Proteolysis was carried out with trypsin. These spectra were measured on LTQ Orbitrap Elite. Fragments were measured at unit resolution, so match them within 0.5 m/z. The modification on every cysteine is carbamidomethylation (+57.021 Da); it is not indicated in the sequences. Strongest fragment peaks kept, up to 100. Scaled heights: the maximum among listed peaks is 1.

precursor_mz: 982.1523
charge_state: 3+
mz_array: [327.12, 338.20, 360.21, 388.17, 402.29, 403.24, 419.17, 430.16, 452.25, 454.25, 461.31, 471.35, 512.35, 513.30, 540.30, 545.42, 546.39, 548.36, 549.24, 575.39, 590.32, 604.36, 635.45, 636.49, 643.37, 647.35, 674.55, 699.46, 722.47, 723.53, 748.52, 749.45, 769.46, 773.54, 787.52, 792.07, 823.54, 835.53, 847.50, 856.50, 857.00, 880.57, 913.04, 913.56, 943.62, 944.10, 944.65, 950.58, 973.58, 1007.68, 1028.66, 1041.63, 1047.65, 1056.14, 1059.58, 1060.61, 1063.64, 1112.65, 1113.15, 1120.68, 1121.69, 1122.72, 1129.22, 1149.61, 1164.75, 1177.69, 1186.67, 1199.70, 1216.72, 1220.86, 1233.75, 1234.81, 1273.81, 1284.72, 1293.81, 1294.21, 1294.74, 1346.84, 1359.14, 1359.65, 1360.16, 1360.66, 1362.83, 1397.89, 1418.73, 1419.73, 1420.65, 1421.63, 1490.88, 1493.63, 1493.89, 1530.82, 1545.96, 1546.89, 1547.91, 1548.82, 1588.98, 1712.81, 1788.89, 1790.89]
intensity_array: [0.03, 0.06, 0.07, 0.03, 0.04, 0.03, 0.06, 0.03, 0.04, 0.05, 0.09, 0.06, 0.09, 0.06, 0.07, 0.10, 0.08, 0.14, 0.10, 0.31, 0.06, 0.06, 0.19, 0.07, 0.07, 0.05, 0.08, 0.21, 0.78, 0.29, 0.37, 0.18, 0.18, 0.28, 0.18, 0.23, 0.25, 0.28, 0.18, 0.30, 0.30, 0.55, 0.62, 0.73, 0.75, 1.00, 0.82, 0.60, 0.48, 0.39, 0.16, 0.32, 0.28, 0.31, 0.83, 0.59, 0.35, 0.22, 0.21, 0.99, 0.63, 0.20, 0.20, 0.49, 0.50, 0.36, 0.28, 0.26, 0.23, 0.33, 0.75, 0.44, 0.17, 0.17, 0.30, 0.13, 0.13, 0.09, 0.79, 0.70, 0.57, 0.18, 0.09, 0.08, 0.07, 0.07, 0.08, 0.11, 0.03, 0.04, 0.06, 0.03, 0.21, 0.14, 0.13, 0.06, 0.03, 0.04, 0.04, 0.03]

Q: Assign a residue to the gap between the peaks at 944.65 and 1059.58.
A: The difference is 114.93, which corresponds to aspartate (D), residue mass 115.03.

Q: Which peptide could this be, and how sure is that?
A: EFRDPGLEDPQLGQEIGLDIFNTGQR - 99%

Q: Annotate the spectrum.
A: 360.21 = y3 +GQR, 461.31 = y4 +T, 575.39 = y5 +N, 722.47 = y6 +F, 835.53 = y7 +I, 950.58 = y8 +D, 1063.64 = y9 +L, 1120.68 = y10 +G, 1233.75 = y11 +I, 1362.83 = y12 +E, 1490.88 = y13 +Q, 1788.89 = y16 +QLG, 943.62 = y17^2+ +P, 548.36 = b4, 944.65 = b8, 1059.58 = b9 +D, 1284.72 = b11 +PQ, 1397.89 = b12 +L, 699.46 = b12^2+, 792.07 = b14^2+ +GQ, 856.50 = b15^2+ +E, 913.04 = b16^2+ +I, 1216.72 = y11-NH3, 1530.82 = y14-NH3, 1113.15 = y20-H2O^2+, 847.50 = b15-H2O^2+, 787.52 = a7, 723.53 = y6 isotope, 1060.61 = b9 isotope, 1121.69 = y10 isotope, 1234.81 = y11 isotope

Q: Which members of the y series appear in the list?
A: y3, y4, y5, y6, y7, y8, y9, y10, y11, y12, y13, y16 and y17.

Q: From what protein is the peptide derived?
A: Large ribosomal subunit protein uL3 (rplC, A0A1E7YTU7), residues 82 to 107.